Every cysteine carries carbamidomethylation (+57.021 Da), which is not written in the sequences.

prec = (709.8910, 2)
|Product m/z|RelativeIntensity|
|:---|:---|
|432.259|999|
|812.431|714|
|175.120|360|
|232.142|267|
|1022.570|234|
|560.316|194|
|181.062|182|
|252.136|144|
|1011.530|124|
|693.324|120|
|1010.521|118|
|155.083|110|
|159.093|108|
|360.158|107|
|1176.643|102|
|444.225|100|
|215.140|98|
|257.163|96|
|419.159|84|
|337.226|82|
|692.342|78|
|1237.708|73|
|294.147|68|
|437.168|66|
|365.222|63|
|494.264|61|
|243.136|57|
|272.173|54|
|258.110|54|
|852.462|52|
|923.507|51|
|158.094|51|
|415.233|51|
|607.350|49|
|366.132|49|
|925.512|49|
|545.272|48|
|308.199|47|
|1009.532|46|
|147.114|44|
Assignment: IEGPPLPGITPN[Deamidated]GR (prob. 98%)
Molecular formula: C63H103N17O20
Error: +7.7 ppm
Cleavages seen: 9 of 13
Protein: Cellular retinaldehyde-binding protein (732889, Q1HQ95)
Position in protein: 106-119
What each peak is:
y1 +R	175.120
y2 +G	232.142
y4 +PN[Deamidated]	444.225
y5 +T	545.272
y8 +PGI	812.431
y9 +L	925.512
y10 +P	1022.570
y11^2 +P	560.316
y12 +G	1176.643
b2 +IE	243.136
b5 +GPP	494.264
b6 +L	607.350
y1-NH3	158.094
a2	215.140
int. GP	155.083
int. GPP	252.136
int. PPL	308.199
int. GPPL	365.222

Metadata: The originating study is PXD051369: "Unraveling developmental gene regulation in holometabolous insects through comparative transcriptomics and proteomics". Source species: Bombyx mori. Conditions of this sample: material: whole animal; time: egg, freshly laid (white); stage: egg. Digestion enzyme: trypsin. Spectra were recorded on Orbitrap Exploris 480 using HCD fragmentation.